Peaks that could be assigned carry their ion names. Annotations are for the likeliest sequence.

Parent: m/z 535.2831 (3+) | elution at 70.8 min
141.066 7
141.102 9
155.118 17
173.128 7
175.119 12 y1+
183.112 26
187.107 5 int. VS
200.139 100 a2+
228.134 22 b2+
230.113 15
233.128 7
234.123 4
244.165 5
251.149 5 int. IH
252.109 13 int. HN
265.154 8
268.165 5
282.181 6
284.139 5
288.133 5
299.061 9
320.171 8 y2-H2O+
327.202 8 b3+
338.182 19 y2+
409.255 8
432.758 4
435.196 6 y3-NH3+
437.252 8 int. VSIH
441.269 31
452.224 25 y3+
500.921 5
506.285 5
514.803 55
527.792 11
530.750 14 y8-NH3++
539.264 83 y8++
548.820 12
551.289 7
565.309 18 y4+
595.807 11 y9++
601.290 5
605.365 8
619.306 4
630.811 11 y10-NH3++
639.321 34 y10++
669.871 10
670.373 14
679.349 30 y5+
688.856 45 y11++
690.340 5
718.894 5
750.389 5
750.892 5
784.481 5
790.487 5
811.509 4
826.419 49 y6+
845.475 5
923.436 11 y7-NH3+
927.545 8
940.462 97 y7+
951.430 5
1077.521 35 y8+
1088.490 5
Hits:
#1 NLVSIHNFNINYR | 99%
Modifications: none
Bond coverage: 11 of 12
Measured neutral mass: 1602.827 Da

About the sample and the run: Material from Homo sapiens was analysed. Experimental condition: strain: NB4; material: cells; medium: RPMI-1640; method: label-free nanoLC-MS/MS, Q Exactive, Top10 HCD. The data were collected using HCD fragmentation.